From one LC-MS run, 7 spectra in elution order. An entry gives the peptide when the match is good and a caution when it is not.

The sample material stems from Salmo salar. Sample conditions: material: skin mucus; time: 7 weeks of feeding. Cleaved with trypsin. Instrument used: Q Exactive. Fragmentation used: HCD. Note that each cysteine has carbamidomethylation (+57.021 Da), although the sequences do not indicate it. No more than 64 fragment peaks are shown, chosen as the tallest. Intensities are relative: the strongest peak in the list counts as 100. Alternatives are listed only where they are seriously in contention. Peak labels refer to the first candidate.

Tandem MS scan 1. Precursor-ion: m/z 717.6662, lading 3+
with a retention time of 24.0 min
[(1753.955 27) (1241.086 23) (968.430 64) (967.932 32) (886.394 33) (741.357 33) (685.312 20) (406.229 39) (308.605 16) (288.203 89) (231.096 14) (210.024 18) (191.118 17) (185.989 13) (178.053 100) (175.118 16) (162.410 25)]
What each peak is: 288.20 y2; 968.43 y16^2 isotope; 886.39 y15^2; 967.93 y16^2; 175.12 y1
Suggested sequence: SKYEEMQTSATRYGDDLR with an M+1 precursor
Estimated probability: 0.60

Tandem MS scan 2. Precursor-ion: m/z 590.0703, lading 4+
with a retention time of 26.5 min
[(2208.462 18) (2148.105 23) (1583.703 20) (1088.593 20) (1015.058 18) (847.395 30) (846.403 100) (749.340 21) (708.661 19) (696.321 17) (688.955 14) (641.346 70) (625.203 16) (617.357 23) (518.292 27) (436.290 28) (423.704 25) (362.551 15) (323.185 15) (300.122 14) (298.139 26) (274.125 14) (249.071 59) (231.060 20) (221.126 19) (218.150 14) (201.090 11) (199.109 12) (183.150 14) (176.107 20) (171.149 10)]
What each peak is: 846.40 y8; 641.35 y12^2; 436.29 internal PPLK; 298.14 internal PEA; 423.70 y8^2; 221.13 a2; 218.15 y2
Suggested sequence: FTENKVKDLPPLKPEAMAEAK with an M+1 precursor
Estimated probability: 0.60

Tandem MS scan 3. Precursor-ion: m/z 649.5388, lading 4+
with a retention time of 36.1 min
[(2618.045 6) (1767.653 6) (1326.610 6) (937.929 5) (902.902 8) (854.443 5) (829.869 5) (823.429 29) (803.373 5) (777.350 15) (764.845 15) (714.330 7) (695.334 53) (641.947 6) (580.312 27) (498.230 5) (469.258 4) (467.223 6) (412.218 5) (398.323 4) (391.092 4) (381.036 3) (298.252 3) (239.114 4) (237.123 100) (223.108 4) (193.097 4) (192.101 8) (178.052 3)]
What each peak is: 237.12 a2; 695.33 y5; 823.43 y6; 580.31 y4; 777.35 y19^3; 764.85 y12^2; 902.90 y14^2; 714.33 y11^2; 467.22 y3; 1326.61 y10; 412.22 y6^2; 391.09 internal CDD; 239.11 internal TH
Suggested sequence: TYDATTHFETTCDDIKDIYER with an M+1 precursor
Estimated probability: 0.90

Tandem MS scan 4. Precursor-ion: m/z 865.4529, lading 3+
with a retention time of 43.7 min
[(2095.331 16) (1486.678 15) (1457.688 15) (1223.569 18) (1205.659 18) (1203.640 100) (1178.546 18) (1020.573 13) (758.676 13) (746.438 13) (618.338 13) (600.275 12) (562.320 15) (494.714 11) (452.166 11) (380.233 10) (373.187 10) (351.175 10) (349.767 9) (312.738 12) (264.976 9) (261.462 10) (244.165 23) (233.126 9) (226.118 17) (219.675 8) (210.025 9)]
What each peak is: 1203.64 y11; 1178.55 b11; 562.32 y5; 746.44 y7; 373.19 internal PQF
Suggested sequence: LGYAGNTEPQFIVPSCIAIKESAK with an M+1 precursor
Estimated probability: 0.45
Other candidates: IGYAGNTEPQFIVPSCIAIKESAK with an M+1 precursor, 0.10
The sequence fits with Ile and with Leu.

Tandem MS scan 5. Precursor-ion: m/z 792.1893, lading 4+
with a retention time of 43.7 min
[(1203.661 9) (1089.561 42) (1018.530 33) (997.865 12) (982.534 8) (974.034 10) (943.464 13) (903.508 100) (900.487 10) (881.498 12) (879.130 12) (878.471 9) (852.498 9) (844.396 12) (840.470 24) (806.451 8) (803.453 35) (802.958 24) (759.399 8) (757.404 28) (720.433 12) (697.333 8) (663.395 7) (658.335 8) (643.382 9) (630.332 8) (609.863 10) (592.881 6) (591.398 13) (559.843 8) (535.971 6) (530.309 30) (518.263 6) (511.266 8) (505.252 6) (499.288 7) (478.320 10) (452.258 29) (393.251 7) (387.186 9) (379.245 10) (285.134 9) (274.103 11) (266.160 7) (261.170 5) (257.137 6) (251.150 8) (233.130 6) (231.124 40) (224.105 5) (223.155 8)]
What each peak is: 903.51 y7; 1089.56 y9; 803.45 b15^2 isotope; 1018.53 y8; 530.31 y4; 452.26 y7^2; 757.40 internal PYLHFV; 802.96 b15^2; 591.40 b5; 720.43 b6; 274.10 internal TGD; 609.86 b11^2; 478.32 b4; 379.25 b3; 974.03 y18^2; 285.13 internal HF; 643.38 y5; 852.50 b16^2; 387.19 internal LTGD; 251.15 internal HI; 658.34 internal PYLHF; 511.27 internal PYLH; 806.45 y6; 223.16 internal HI-28; 393.25 y3; 266.16 b2
Suggested sequence: KHIVLEAGKEILTGDVGTTIADPYLHFVK with an M+1 precursor
Estimated probability: 0.99

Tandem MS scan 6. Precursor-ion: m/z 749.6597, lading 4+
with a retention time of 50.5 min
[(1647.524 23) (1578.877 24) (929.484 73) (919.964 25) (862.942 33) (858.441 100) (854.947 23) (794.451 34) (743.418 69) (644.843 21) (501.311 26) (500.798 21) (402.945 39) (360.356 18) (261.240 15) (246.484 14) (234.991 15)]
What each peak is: 858.44 y8; 929.48 y9; 743.42 y7; 862.94 b16^2; 501.31 y4
Suggested sequence: GTTCSKTIKLFLGTSELILADGNAQVVR with an M+3 precursor
Estimated probability: 0.60

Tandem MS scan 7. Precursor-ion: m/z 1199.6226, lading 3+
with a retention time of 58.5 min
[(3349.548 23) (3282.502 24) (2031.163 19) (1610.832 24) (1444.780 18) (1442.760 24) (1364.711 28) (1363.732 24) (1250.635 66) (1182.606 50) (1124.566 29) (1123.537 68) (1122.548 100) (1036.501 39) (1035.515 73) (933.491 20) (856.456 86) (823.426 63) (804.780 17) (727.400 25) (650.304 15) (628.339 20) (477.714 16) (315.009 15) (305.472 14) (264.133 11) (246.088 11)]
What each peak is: 1122.55 y9; 856.46 b8; 1035.52 y8; 1250.64 y10; 823.43 y6; 1182.61 b12; 1124.57 y19-18^2; 727.40 b7; 1442.76 b14; 1363.73 y11; 628.34 b6; 1444.78 y12-18
Suggested sequence: ATRAVEVEPSAAFLNTNDVFVLKSPDAMFLWR with an M+2 precursor
Estimated probability: 0.85